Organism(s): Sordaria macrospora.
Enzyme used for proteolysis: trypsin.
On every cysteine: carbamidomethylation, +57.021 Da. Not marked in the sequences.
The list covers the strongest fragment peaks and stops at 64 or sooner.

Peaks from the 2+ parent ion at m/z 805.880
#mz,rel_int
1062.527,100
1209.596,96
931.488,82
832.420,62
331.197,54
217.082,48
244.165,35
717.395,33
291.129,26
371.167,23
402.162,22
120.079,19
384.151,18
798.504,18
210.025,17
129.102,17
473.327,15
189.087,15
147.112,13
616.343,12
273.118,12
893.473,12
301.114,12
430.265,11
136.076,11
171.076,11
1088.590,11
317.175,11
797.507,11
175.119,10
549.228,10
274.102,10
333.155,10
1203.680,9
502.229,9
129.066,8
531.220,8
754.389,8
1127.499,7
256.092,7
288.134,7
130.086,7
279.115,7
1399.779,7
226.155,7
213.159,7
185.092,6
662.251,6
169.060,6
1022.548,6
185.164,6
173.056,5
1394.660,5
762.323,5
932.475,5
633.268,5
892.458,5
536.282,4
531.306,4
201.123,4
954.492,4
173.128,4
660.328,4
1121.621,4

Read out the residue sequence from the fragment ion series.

With m/z 805.880 and charge 2+, the precursor has a neutral mass of 1609.745 Da.

y series, C-terminal end first, starting from the mass of water plus a proton (19.018):
y1 147.112: +128.094 = K
y2 244.165: +97.053 = P
y3 331.197: +87.032 = S
y4 430.265: +99.068 = V
y5 616.343: +186.078 = W
y6 717.395: +101.052 = T
y7 832.420: +115.025 = D
y8 931.488: +99.068 = V
y9 1062.527: +131.039 = M
y10 1209.596: +147.069 = F
y12 1394.660: +185.064 = a gap consistent with A + N, or G + Q
From the final y ion to the whole peptide (MH+): 216.09 = a gap consistent with D + T, or E + S

Start at 1.007 (a proton) and follow the b series from the N-terminus:
b2 217.082: +216.075 = a gap consistent with D + T, or E + S
b3 274.102: +57.020 = G
b4 402.162: +128.060 = Q
b5 549.228: +147.066 = F

Reading, N- to C-terminus: [gap 216.075]GQFMVDTWVSPK (unresolved stretches are given as masses).

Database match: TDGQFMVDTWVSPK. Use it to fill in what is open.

The gap of 216.075 is TD, calculated 216.075.
Peptide mass: 1609.745 Da (calculated).

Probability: 99%
Annotated peaks: 120.079 F immonium, 129.102 y1-18, 130.086 y1-17, 147.112 y1, 173.056 internal DG, 185.092 internal SP, 189.087 a2, 217.082 b2, 226.155 y2-18, 244.165 y2, 256.092 b3-18, 274.102 b3, 279.115 internal FM, 288.134 internal TW, 301.114 internal DGQ, 331.197 y3, 333.155 internal GQF, 384.151 b4-18, 402.162 b4, 430.265 y4, 502.229 internal VDTW, 531.220 b5-18, 549.228 b5, 616.343 y5, 660.328 y11-18(2+), 662.251 b6-18, 717.395 y6, 832.420 y7, 931.488 y8, 1062.527 y9, 1209.596 y10, 1394.660 y12